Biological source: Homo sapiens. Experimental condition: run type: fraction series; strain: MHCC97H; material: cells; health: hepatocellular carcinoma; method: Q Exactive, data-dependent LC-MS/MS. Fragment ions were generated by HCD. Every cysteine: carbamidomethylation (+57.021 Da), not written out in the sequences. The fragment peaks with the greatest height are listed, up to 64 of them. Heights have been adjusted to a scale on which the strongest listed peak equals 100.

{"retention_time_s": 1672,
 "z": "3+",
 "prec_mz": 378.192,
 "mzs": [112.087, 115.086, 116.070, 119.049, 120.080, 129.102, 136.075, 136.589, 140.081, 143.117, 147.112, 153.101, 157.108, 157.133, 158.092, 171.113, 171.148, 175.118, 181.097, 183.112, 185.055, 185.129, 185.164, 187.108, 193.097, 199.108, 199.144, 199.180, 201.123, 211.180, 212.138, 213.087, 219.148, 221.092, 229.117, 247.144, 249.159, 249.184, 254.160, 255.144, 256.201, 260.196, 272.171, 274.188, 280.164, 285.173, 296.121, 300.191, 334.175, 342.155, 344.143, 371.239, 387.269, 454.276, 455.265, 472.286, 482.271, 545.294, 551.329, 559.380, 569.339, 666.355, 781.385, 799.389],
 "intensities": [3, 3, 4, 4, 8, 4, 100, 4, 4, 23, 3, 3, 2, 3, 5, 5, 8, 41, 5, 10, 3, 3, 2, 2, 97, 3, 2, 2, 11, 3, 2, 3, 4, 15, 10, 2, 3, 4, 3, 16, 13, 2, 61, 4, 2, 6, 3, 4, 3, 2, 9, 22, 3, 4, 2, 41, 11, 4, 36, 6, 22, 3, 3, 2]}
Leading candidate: GYLDDPTVPR
ID confidence: firm
Calculated mass: 1131.5560 Da
Cleavages seen: 7 of 9
Source protein: Glucose-6-phosphate 1-dehydrogenase (G6PD, P11413)
Location: 321-330
Taxon: Homo sapiens
Marked peaks: imm R-NH3 at 112.09, imm Y at 136.08, y2^2+ at 136.59, y1-H2O at 157.11, y1-NH3 at 158.09, internal-PT-CO at 171.11, y1 at 175.12, internal-PT-H2O at 181.10, internal-TV-H2O at 183.11, a2 at 193.10, internal-PT at 199.11, internal-TV at 201.12, internal-DP at 213.09, b2 at 221.09, internal-LD at 229.12, y2-H2O at 254.16, y2-NH3 at 255.14, y2 at 272.17, y5^2+ at 285.17, b3 at 334.18, internal-LDD at 344.14, y3 at 371.24, y4-H2O at 454.28, y4-NH3 at 455.27, y4 at 472.29, y5-H2O at 551.33, y5 at 569.34, y6-H2O at 666.36, y7-H2O at 781.39, y7 at 799.39